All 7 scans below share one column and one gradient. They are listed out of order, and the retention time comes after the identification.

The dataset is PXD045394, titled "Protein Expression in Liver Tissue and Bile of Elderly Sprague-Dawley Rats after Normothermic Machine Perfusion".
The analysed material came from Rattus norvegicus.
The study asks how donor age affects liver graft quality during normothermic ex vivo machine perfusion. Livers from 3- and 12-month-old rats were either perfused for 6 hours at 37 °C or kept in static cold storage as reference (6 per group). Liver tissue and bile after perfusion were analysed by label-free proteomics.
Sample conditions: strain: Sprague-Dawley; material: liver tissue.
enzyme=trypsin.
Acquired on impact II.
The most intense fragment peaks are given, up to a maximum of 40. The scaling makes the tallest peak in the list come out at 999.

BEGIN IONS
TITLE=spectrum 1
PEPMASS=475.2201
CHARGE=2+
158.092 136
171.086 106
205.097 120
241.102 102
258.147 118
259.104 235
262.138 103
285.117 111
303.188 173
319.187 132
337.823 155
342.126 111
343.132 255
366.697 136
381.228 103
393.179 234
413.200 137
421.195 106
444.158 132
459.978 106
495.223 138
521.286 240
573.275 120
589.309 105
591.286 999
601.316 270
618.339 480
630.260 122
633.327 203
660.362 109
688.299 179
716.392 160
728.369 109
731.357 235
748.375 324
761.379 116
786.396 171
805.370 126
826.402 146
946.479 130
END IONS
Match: GSVDPTMDK [high, 95%]
Matched peaks:
262.138	y(2)
393.179	y(3)
413.200	int VDPT
573.275	y(5)-H2O
591.286	y(5)
688.299	b(7)
805.370	y(7)
Retention time: 17.6 min

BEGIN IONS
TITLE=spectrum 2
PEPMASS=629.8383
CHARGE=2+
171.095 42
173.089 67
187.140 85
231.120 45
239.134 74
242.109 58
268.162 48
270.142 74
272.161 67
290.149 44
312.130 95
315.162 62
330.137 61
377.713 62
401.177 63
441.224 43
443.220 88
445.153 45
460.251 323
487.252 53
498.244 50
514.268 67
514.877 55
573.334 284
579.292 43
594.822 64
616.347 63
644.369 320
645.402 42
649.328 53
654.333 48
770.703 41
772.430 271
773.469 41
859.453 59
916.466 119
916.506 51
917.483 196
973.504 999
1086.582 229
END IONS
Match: ATLGGSQALGLDR [very high, 99%]
Matched peaks:
268.162	b(3)-H2O
272.161	int TLG
290.149	y(2)
377.713	y(7)-H2O++
443.220	y(4)-NH3
460.251	y(4)
487.252	b(6)
573.334	y(5)
644.369	y(6)
772.430	y(7)
859.453	y(8)
973.504	y(10)
1086.582	y(11)
Retention time: 42.9 min

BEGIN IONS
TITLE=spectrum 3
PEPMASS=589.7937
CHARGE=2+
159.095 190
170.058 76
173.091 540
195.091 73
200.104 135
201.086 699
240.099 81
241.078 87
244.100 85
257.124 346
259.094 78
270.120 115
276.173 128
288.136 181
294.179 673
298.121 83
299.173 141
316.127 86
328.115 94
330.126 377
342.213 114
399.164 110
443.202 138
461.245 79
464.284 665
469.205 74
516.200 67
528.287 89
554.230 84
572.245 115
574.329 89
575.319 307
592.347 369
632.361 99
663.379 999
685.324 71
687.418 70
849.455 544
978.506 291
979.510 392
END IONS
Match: AEEWAQGIFK [very high, 99%]
Matched peaks:
173.091	a(2)
200.104	int AQ
201.086	b(2)
257.124	int AQG
294.179	y(2)
316.127	int EW
330.126	b(3)
443.202	int WAQG
464.284	y(4)
516.200	b(4)
575.319	y(5)-NH3
592.347	y(5)
663.379	y(6)
849.455	y(7)
978.506	y(8)
Retention time: 58.6 min

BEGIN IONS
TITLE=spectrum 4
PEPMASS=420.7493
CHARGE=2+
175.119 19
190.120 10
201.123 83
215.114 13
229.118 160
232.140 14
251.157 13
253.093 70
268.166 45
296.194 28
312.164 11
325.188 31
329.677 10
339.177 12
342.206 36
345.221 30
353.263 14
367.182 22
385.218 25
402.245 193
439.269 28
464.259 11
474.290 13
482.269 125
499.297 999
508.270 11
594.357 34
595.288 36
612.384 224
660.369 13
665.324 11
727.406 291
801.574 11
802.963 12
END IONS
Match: IDLPGLGR [very high, 99%]
Matched peaks:
175.119	y(1)
201.123	a(2)
215.114	y(2)-NH3
229.118	b(2)
232.140	y(2)
268.166	int LPG
325.188	int PGLG
342.206	b(3)
345.221	y(3)
385.218	y(4)-NH3
402.245	y(4)
482.269	y(5)-NH3
499.297	y(5)
612.384	y(6)
727.406	y(7)
Retention time: 53.9 min

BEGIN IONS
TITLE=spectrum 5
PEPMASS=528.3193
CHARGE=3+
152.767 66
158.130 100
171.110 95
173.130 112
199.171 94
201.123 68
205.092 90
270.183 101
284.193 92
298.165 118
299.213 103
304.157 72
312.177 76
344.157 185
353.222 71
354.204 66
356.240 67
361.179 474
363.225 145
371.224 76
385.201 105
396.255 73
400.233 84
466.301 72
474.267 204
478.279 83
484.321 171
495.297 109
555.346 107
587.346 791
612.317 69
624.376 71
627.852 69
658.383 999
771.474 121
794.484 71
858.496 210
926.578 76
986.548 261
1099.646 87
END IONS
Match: VALTVLGASLALLGER [very high, 99%]
Matched peaks:
171.110	b(2)
201.123	int TV
284.193	b(3)
304.157	y(2)
344.157	y(3)-NH3
361.179	y(3)
371.224	int TVLG
466.301	b(5)-H2O
474.267	y(4)
484.321	b(5)
495.297	y(15)+++
587.346	y(5)
658.383	y(6)
771.474	y(7)
794.484	b(9)-H2O
858.496	y(8)
986.548	y(10)
1099.646	y(11)
Retention time: 98.2 min

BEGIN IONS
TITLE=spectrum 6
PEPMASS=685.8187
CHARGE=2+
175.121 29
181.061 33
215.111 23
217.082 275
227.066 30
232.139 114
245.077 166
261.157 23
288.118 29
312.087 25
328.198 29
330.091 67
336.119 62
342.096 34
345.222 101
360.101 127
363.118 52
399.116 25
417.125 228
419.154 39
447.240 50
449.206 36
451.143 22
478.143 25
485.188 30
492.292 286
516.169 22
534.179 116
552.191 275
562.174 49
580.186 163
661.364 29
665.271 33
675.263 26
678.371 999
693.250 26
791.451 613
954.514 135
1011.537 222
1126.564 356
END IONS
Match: DEDGYIWFLGR [very high, 99%]
Matched peaks:
175.121	y(1)
215.111	y(2)-NH3
217.082	a(2)
227.066	b(2)-H2O
232.139	y(2)
245.077	b(2)
261.157	int FL
328.198	y(3)-NH3
336.119	int DGY
342.096	b(3)-H2O
345.222	y(3)
360.101	b(3)
399.116	b(4)-H2O
417.125	b(4)
447.240	int IWF
492.292	y(4)
552.191	a(5)
562.174	b(5)-H2O
580.186	b(5)
675.263	b(6)-H2O
678.371	y(5)
791.451	y(6)
954.514	y(7)
1011.537	y(8)
1126.564	y(9)
Retention time: 86.7 min

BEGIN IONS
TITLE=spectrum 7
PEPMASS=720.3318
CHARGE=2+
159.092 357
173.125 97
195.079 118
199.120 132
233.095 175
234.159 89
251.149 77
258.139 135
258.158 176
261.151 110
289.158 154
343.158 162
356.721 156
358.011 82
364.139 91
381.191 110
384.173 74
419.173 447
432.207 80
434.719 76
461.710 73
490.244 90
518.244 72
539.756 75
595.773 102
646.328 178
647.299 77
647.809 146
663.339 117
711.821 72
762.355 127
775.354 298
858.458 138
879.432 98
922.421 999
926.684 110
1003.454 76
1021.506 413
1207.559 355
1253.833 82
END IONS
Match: TMWVFEEDIGGR [very high, 99%]
Matched peaks:
159.092	immonium W
233.095	b(2)
289.158	y(3)
343.158	int DIGG
419.173	b(3)
461.710	y(8)++
490.244	a(4)
518.244	b(4)
595.773	y(10)-NH3++
646.328	y(6)
647.299	b(5)-H2O
711.821	prec-NH3++
775.354	y(7)
922.421	y(8)
1021.506	y(9)
1207.559	y(10)
Retention time: 74.2 min